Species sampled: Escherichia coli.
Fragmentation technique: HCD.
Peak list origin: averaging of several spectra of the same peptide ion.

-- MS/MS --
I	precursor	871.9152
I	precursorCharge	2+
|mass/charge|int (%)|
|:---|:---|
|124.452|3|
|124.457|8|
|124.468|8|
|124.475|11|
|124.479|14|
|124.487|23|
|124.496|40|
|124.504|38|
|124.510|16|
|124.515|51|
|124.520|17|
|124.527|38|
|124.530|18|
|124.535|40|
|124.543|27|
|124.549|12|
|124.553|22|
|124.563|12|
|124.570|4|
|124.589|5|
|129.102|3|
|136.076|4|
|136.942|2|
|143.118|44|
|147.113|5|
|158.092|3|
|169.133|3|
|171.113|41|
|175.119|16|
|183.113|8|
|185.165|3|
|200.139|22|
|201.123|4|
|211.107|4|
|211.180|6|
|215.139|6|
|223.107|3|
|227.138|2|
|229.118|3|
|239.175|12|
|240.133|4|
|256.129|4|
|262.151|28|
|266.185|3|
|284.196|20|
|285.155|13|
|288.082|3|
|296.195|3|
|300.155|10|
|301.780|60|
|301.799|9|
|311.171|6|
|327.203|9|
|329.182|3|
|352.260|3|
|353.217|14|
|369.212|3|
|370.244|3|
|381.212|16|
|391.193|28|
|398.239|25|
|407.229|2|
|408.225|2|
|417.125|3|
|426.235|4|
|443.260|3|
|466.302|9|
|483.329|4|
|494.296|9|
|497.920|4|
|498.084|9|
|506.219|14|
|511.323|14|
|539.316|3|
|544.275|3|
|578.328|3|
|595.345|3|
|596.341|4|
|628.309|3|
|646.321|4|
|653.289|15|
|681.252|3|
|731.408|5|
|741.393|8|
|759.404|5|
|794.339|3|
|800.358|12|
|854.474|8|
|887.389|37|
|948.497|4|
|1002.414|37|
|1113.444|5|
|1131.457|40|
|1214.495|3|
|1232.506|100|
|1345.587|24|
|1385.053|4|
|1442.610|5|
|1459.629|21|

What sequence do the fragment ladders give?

The precursor ion at m/z 871.9152 carries charge 2+, so its neutral mass is 1741.816 Da.

y ladder, read from the C-terminal end, beginning with water plus a proton (19.018):
y1 175.119: +156.101 = R
y2 262.151: +87.032 = S
y3 391.193: +129.042 = E
y4 506.219: +115.026 = D
y5 653.289: +147.070 = F
y6 800.358: +147.069 = F
y7 887.389: +87.031 = S
y8 1002.414: +115.025 = D
y9 1131.457: +129.043 = E
y10 1232.506: +101.049 = T
y11 1345.587: +113.081 = L/I
y12 1459.629: +114.042 = N
Between the last y ion and the whole peptide (MH+): 283.19 = unidentified residues

b fragments, read from the N-terminus, starting with one proton (1.007):
b2 171.113: +170.106 = a gap that fits A + V, or G + L/I (order open)
b3 284.196: +113.083 = L/I
b4 398.239: +114.043 = N
b5 511.323: +113.084 = L/I

Combined: [170.106 Da]LNLTEDSFFDESR. These steps give only the mass of each gap. L stands for leucine or isoleucine, which have the same mass.

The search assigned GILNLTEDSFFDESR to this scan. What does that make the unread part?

170.106 = GI (calculated 170.106)
Its calculated mass is 1741.816 Da, and the precursor gives 1741.816.

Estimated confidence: near certain
Ion assignments:
| m/z | ion |
|---|---|
| 1232.506 | y10 |
| 143.118 | a2 |
| 171.113 | b2 |
| 1131.457 | y9 |
| 887.389 | y7 |
| 1002.414 | y8 |
| 391.193 | y3 |
| 262.151 | y2 |
| 398.239 | b4 |
| 1345.587 | y11 |
| 1459.629 | y12 |
| 284.196 | b3 |
| 381.212 | b4-NH3 |
| 175.119 | y1 |
| 653.289 | y5 |
| 506.219 | y4 |
| 511.323 | b5 |
| 800.358 | y6 |
| 494.296 | b5-NH3 |
| 311.171 | int(NLT-H2O) |
| 215.139 | int(LT) |
| 1442.610 | y12-NH3 |
| 1113.444 | y9-H2O |
| 483.329 | a5 |
| 329.182 | int(NLT) |
| 266.185 | b3-H2O |
| 595.345 | b6-NH3 |
| 158.092 | y1-NH3 |
| 1214.495 | y10-H2O |
| 370.244 | a4 |